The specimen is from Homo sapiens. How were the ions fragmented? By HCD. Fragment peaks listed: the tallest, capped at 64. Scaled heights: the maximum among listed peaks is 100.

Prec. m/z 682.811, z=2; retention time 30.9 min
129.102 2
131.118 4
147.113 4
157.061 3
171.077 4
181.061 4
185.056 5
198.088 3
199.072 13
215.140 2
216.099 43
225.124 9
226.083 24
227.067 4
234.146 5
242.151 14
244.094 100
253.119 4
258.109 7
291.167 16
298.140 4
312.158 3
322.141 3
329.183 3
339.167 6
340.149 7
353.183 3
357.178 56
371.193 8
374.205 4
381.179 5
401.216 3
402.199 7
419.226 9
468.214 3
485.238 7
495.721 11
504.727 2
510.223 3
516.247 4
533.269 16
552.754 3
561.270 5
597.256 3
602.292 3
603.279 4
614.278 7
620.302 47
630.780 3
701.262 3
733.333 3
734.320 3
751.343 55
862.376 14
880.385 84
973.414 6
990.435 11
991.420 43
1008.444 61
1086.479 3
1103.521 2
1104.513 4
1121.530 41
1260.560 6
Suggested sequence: NELQEMSNQGSK (confident, 99%)
Chemical formula: C53H89N17O23S | Monoisotopic mass: 1363.6038 Da | Share of listed intensity explained: 89% | Order not fixed by the main ion series: N1-E2
Peak identities: 129.10 -> y1-H2O | 147.11 -> y1 | 216.10 -> a2 | 226.08 -> b2-H2O | 227.07 -> b2-NH3 | 234.15 -> y2 | 242.15 -> LQ internal | 244.09 -> b2 | 258.11 -> QE internal | 291.17 -> y3 | 329.18 -> a3 | 339.17 -> b3-H2O | 340.15 -> b3-NH3 | 353.18 -> ELQ-H2O internal | 357.18 -> b3 | 371.19 -> ELQ internal | 401.22 -> y4-H2O | 402.20 -> y4-NH3 | 419.23 -> y4 | 468.21 -> b4-NH3 | 485.24 -> b4 | 495.72 -> y9-H2O++ | 504.73 -> y9++ | 516.25 -> y5-NH3 | 533.27 -> y5 | 552.75 -> y10-NH3++ | 561.27 -> y10++ | 597.26 -> b5-NH3 | 602.29 -> y6-H2O | 603.28 -> y6-NH3 | 614.28 -> b5 | 620.30 -> y6 | 733.33 -> y7-H2O | 734.32 -> y7-NH3 | 751.34 -> y7 | 862.38 -> y8-H2O | 880.39 -> y8 | 990.44 -> y9-H2O | 991.42 -> y9-NH3 | 1008.44 -> y9 | 1103.52 -> y10-H2O | 1121.53 -> y10